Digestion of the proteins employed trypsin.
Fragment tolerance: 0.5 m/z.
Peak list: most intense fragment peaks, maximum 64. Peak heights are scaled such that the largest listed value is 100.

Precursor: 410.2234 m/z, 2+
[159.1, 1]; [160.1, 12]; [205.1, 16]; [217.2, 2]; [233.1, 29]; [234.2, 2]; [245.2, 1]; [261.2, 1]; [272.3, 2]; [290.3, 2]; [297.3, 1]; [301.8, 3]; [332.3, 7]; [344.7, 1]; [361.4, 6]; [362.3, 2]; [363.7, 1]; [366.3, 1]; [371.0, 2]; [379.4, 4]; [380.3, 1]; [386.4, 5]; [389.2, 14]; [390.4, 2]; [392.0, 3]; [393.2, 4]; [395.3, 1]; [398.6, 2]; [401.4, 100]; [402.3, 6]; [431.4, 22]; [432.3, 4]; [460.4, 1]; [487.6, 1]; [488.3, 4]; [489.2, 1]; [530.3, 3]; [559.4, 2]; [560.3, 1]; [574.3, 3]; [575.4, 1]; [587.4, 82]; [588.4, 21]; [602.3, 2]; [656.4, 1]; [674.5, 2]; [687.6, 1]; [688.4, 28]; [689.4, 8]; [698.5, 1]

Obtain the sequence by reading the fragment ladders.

For the precursor at m/z 410.2234 in charge state 2+, the neutral mass is 818.432 Da.

y series, read from the C-terminus, starting from water plus a proton (19.018):
y ion 332.3: +313.3 = a gap, left open
y ion 431.4: +99.1 = V
y ion 530.3: +98.9 = V
y ion 587.4: +57.1 = G
y ion 688.4: +101.0 = T
Difference between MH+ and the last y ion: 131.0 = M

With a proton (1.007) as the starting point, the b ladder from the N-terminus reads:
b2 233.1: +232.1 = possibly C + E, or M + T
b ion 389.2: +156.1 = possibly R, or G + V
b ion 488.3: +99.1 = V
MH+ - H2O - last b ion: 313.1 = a gap, left open

Together the steps give MTGVV[gap 313.3], with each open stretch written as its mass.

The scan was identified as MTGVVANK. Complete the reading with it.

313.3 Da is ANK, whose residues add up to 313.175.
Peptide mass: 818.432 Da (calculated).

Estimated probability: 99%
Ion assignments: 332.3: y3, 431.4: y4, 530.3: y5, 587.4: y6, 688.4: y7, 233.1: b2, 389.2: b4, 488.3: b5, 205.1: a2, 401.4: parent-H2O^2+, 390.4: b4 isotope, 432.3: y4 isotope, 489.2: b5 isotope, 588.4: y6 isotope, 689.4: y7 isotope